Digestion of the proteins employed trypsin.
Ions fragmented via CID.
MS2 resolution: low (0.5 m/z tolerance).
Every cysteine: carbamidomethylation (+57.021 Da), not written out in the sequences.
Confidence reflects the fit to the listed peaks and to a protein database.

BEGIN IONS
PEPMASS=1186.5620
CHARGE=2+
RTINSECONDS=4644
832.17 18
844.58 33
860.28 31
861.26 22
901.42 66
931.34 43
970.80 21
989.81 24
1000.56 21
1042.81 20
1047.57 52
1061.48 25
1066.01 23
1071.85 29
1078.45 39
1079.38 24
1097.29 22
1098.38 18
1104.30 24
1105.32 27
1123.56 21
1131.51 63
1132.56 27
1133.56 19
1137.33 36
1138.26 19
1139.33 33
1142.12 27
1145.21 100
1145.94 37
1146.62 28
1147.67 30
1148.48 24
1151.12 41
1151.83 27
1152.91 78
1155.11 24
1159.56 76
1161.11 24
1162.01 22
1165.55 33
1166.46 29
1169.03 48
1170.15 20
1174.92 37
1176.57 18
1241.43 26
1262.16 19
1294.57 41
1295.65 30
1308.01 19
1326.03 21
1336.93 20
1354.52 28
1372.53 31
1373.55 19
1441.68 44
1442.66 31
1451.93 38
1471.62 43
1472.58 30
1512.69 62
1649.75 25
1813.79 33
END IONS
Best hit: YDDISEHAFYMVGGIDEVIAK [99%]
Mods: none | Formula: C107H158N24O35S | Theoretical neutral mass: 2371.1042 Da | Precursor mass error: +2.2 ppm | Explained intensity: 40% | Bonds covered: 10 of 20 | Residues the ladder does not order: Y1-D2, D3-E6, G14-D16, E17-K21
Fragment assignments: y9 901.42 | y11 1131.51 | y14 1512.69 | y19^2+ 1047.57 | y13 1441.68 | b12 1471.62 | b8 931.34 | y12 1294.57 | b9 1078.45 | b16 1813.79 | y8 844.58 | b11 1372.53 | y13 M+1 1442.66 | b7 860.28 | b12 M+1 1472.58 | y12 M+1 1295.65 | b11-H2O 1354.52 | y11 M+1 1132.56 | b10 1241.43 | y15 1649.75 | b9 M+1 1079.38 | y10 1000.56 | b11 M+1 1373.55